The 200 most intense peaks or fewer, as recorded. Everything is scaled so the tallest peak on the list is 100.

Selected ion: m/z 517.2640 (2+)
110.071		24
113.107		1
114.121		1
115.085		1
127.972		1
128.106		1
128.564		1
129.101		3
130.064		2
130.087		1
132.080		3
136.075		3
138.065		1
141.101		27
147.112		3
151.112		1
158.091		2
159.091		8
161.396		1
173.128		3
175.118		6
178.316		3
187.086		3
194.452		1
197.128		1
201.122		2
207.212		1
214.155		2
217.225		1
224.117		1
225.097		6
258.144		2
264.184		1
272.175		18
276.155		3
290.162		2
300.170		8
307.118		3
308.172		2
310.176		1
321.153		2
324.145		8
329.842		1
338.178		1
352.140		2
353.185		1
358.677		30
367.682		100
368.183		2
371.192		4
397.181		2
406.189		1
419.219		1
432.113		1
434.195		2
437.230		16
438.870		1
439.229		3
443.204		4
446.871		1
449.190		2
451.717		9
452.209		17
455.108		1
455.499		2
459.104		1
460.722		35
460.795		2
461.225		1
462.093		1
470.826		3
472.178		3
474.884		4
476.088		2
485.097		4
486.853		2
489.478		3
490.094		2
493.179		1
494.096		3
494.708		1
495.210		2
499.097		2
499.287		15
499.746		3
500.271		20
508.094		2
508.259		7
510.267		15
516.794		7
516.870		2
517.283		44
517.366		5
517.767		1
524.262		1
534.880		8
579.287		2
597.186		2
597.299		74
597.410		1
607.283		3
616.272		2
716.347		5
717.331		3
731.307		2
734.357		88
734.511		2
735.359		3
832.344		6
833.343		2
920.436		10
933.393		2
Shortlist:
- IWHSATYR, 0.99
Calculated monoisotopic mass: 1032.5141 Da; Precursor mass error: -0.6 ppm; Intensity explained: 66%; Cleavages seen: 7 of 7; Order not fixed by the main ion series: none
Fragment ions:
m/z 175.118: y1
m/z 338.178: y2
m/z 439.229: y3
m/z 510.267: y4
m/z 597.299: y5
m/z 734.357: y6
m/z 367.682: y6++
m/z 920.436: y7
m/z 460.722: y7++
m/z 300.170: b2
m/z 437.230: b3
m/z 524.262: b4
m/z 158.091: y1-NH3
m/z 321.153: y2-NH3
m/z 579.287: y5-H2O
m/z 716.347: y6-H2O
m/z 717.331: y6-NH3
m/z 358.677: y6-H2O++
m/z 451.717: y7-H2O++
m/z 452.209: y7-NH3++
m/z 419.219: b3-H2O
m/z 272.175: a2
m/z 508.259: precursor-H2O++
m/z 225.097: internal-HS
m/z 324.145: internal-WH
m/z 397.181: internal-HSAT
m/z 110.071: Imm-H
m/z 136.075: Imm-Y
m/z 159.091: Imm-W
m/z 368.183: y6++ iso1
m/z 461.225: y7++ iso1
m/z 735.359: y6 iso1

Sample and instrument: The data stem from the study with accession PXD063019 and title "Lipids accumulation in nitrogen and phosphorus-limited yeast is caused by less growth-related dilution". The study covers Yarrowia lipolytica and Rhodotorula toruloides. Sample conditions: strain: IFO0880; material: cells; method: label-free data-dependent acquisition, Orbitrap Fusion Lumos. Cleaved with trypsin. Fragmentation was done with HCD.